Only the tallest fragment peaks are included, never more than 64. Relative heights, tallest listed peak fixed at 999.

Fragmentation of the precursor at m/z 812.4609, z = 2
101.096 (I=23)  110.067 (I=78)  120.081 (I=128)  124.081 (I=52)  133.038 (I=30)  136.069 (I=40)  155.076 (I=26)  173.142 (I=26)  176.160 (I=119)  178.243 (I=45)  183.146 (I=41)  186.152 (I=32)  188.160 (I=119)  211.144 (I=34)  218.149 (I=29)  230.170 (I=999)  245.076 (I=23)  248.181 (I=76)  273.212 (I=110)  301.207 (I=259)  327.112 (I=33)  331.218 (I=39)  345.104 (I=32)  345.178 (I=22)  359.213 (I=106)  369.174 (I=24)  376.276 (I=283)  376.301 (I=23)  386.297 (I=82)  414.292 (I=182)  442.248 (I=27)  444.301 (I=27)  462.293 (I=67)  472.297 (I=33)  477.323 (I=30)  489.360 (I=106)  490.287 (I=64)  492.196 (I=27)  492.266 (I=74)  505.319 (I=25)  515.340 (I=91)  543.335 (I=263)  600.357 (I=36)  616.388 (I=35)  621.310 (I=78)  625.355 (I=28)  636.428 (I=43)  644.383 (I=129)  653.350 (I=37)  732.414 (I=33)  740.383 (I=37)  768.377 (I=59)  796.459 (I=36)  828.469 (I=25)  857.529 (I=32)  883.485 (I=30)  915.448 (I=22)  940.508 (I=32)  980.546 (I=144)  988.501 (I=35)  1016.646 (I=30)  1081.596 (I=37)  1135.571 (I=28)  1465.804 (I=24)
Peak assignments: 376.28 = y1, 489.36 = y2, 636.43 = y3, 796.46 = y4, 883.49 = y5, 442.25 = y5++, 980.55 = y6, 1081.60 = y7, 301.21 = b1, 414.29 = b2, 543.34 = b3, 644.38 = b4, 828.47 = b6, 988.50 = b7, 1135.57 = b8, 273.21 = a1, 386.30 = a2, 515.34 = a3, 616.39 = a4, 120.08 = imm F, 230.17 = whole tag
Sequences that fit:
1. [TMT6plex]-ALETPSC[Carbamidomethyl]FLK[TMT6plex] [99%]
PTMs: a TMT 6/10/11-plex tag on the N-terminus, carbamidomethylation on C7 and a TMT 6/10/11-plex tag on K10
Molecular formula: C68[13C]8H124N14[15N]2O20S
Calculated mass: 1622.9108 Da
Intensity explained: 62%
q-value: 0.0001
From protein: Signal-transducing adaptor protein 2 (STAP2, Q9UGK3)
Species: Homo sapiens
Stretches of unproven order: none

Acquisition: The analysed material came from Homo sapiens. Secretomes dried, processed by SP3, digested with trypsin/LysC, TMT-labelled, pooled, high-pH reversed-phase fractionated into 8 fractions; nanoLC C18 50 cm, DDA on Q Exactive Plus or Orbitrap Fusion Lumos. Sample details: material: secretome (cell culture supernatant). Cleavage enzyme: trypsin.